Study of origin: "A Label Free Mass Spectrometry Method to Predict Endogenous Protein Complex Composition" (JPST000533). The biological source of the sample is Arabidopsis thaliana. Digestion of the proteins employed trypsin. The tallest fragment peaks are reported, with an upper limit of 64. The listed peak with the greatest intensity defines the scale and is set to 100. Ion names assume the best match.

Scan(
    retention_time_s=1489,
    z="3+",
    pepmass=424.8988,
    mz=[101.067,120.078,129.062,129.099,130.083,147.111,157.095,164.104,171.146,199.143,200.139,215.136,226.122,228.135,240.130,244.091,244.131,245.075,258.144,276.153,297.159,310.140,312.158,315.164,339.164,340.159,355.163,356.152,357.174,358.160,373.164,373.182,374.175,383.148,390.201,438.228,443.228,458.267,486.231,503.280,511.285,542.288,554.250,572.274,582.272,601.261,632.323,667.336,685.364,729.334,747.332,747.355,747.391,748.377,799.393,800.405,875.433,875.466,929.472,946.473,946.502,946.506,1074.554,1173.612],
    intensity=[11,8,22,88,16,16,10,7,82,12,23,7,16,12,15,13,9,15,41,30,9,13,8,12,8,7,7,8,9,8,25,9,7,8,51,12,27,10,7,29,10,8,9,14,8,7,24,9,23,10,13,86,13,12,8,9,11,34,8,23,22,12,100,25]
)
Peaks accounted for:
y1 147.111
y2 276.153
y3 390.201
y4 503.280
y5 632.323
y6 747.355
y6 2+ 374.175
y7 875.433
y7 2+ 438.228
y8 946.473
y10 1074.554
y11 1173.612
b2 199.143
y2-H2O 258.144
y6-H2O 729.334
y8-NH3 929.472
a2 171.146
internal-VG 157.095
internal-AK 200.139
internal-IN 228.135
internal-NE 244.091
internal-DE 245.075
internal-AKD 315.164
internal-EIN-H2O 339.164
internal-EIN 357.174
internal-DEI 358.160
Proposed peptides:
1. VVGAAKDEINEK	near certain, 99%
Formula: C54H93N15O20; Mass error: +1.9 ppm; Share of listed intensity explained: 55%; Protein: Thioredoxin H5 (TRX5, Q39241); Location: 96-107; Protein's organism: Arabidopsis thaliana